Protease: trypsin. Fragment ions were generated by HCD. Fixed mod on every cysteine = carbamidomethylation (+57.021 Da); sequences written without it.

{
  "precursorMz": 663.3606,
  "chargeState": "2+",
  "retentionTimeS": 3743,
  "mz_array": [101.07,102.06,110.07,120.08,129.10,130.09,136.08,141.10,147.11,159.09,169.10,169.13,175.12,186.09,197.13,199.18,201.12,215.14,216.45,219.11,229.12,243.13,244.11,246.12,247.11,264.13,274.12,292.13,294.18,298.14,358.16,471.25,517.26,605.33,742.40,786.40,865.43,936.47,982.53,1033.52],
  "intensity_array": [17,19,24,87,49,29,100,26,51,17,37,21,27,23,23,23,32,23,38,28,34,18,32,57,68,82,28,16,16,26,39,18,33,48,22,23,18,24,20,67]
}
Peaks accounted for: y1 +K (147.11), y5 (605.33), y6 +H (742.40), b2 +LD (229.12), b3 +E (358.16), b4 +L (471.25), y1-H2O (129.10), y1-NH3 (130.09), a2 (201.12), imm(E) (102.06), imm(H) (110.07), imm(F) (120.08)
Best hit: LDELLHPVFDK [99%]
Error: +3.0 ppm | Bond coverage: 6 of 10 | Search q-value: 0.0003 | Observed mass: 1324.707 Da | Order not fixed by the main ion series: L1-D2, P7-D10